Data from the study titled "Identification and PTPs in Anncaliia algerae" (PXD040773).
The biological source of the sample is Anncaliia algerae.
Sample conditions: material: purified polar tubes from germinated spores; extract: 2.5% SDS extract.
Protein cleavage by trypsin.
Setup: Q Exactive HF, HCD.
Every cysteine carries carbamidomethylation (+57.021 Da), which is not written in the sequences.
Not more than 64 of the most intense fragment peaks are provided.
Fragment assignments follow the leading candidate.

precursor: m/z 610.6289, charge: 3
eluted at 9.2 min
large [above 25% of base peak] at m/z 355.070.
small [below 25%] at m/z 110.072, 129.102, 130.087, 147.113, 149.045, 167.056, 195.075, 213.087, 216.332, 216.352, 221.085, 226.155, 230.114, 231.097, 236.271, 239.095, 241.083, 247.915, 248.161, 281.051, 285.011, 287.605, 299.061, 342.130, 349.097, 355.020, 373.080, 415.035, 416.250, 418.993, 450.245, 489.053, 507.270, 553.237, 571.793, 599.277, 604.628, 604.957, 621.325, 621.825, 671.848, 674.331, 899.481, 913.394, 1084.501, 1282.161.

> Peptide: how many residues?
Residues: 16.

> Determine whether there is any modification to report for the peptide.
Nope.

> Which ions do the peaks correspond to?
147.113: y1+ | 248.161: y2+ | 416.250: y4+ | 674.331: y6+ | 899.481: y8+ | 450.245: y8++ | 507.270: y9++ | 571.793: y10++ | 621.325: y11++ | 671.848: y12++ | 129.102: y1-H2O+ | 130.087: y1-NH3+ | 241.083: b2-NH3+ | 342.130: b3-NH3+ | 913.394: b8-H2O+ | 230.114: a2+ | 604.628: parent-H2O+++ | 604.957: parent-NH3+++ | 621.825: y11++ M+1

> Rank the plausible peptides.
QETETVENPKEEPATK
Probability correct: 99%